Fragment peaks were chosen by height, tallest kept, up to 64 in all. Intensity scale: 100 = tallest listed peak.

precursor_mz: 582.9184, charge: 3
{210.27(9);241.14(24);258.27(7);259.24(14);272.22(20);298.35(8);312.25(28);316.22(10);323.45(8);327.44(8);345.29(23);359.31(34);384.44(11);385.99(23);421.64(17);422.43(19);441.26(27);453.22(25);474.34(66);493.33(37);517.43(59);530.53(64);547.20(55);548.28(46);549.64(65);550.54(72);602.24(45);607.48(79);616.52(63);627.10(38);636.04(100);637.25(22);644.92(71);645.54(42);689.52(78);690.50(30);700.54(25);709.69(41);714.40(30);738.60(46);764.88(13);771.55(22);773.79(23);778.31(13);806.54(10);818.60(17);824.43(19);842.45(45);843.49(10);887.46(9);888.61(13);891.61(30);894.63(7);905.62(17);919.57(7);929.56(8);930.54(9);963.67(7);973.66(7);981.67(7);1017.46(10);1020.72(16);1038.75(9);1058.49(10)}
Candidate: EAEEGPTGASESQDSPR
Certainty: firm
Modifications: none | Chemical formula: C68H107N21O33 | Calculated mass: 1745.7340 Da | Precursor mass error: -0.4 ppm | Intensity explained: 50% | Bond coverage: 13 of 16 | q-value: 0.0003 | Protein's organism: Homo sapiens
Peak annotations:
272.22 → y2
312.25 → b3-H2O
345.29 → y6++
359.31 → y3
421.64 → b9++
441.26 → b4-H2O
453.22 → y8++
474.34 → y4
517.43 → y10++
602.24 → y5
616.52 → y12++
644.92 → y13++
689.52 → y6
690.50 → y6 13C
700.54 → y14-H2O++
709.69 → y14++
714.40 → b7
738.60 → b15++
764.88 → y15-H2O++
771.55 → b8
773.79 → y15++
818.60 → y7
824.43 → b9-H2O
842.45 → b9
843.49 → b9 13C
887.46 → y8-H2O
905.62 → y8
929.56 → b10
1058.49 → b11

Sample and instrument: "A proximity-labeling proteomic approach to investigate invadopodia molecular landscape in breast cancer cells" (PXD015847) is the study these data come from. organism=Homo sapiens. Sample details: strain: MDA-MB-231; material: cells; extract: avidin pulldown of biotinylated proteins. For digestion, trypsin was used. Data were collected on LTQ Orbitrap Velos. Fragment tolerance: 0.5 m/z.